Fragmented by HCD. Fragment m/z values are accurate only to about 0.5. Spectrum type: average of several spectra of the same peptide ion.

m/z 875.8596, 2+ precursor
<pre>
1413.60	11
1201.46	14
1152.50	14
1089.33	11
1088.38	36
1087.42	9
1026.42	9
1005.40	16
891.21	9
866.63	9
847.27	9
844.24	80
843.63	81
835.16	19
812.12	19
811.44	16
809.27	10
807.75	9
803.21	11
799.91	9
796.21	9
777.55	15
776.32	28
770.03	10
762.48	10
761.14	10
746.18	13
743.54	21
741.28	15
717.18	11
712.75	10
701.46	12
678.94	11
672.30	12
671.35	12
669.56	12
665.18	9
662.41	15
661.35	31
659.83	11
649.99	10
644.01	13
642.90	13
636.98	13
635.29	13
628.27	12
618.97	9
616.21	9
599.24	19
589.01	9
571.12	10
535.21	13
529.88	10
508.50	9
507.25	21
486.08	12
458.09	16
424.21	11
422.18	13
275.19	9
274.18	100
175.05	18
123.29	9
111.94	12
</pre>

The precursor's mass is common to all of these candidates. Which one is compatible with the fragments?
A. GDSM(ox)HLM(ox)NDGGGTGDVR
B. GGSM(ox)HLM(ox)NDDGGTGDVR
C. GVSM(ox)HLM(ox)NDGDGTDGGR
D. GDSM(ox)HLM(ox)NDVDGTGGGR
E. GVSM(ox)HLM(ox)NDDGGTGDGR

Candidate B, GGSM(ox)HLM(ox)NDDGGTGDVR. Matching b and y ions: 6 for A, 12 for B, 2 for C, 5 for D and 3 for E.

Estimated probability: 99%
Peak identities: 175.05 y1, 274.18 y2, 458.09 a5, 486.08 b5, 599.24 b6, 661.35 y7, 662.41 y7 13C, 746.18 b7, 776.32 y8, 847.27 y16++, 891.21 y9, 1005.40 y10, 1152.50 y11